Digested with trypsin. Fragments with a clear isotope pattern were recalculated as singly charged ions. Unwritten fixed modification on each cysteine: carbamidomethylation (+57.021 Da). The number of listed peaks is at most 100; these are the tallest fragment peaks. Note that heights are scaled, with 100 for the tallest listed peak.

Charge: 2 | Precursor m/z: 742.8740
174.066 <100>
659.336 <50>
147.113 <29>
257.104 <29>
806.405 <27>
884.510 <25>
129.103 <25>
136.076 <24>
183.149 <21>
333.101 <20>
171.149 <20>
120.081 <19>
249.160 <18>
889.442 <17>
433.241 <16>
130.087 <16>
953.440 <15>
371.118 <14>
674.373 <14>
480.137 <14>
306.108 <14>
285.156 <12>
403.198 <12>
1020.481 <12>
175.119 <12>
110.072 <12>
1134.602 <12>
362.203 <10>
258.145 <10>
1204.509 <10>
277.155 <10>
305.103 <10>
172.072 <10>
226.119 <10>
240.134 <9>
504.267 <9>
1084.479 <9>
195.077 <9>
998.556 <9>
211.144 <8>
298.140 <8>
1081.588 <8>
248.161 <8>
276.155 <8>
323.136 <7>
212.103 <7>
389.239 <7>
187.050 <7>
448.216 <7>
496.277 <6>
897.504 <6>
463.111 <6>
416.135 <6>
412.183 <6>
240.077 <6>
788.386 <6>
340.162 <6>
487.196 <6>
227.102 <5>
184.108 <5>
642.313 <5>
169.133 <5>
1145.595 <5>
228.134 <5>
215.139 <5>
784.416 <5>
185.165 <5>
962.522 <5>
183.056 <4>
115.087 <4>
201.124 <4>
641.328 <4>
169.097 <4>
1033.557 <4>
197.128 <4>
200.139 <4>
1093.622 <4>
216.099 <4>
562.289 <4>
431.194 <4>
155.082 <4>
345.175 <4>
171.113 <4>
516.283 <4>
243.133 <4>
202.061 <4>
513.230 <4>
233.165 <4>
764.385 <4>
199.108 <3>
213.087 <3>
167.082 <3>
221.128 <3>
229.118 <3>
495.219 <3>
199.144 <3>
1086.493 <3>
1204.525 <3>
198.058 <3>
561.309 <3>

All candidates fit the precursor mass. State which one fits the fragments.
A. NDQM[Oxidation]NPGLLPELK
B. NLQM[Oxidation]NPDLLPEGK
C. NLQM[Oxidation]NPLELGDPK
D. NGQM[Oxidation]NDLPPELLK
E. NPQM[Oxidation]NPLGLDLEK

Which one? E, NPQM[Oxidation]NPLGLDLEK.

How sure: 0.99
What each peak is:
147.113 → y1
884.510 → y8
129.103 → y1-H2O
130.087 → y1-NH3
674.373 → y6
258.145 → y2-H2O
504.267 → y4
195.077 → b2-NH3
998.556 → y9
1081.588 → y10-CH4SO
276.155 → y2
323.136 → b3-NH3
212.103 → b2
389.239 → y3
340.162 → b3
487.196 → b4
184.108 → a2
1145.595 → y10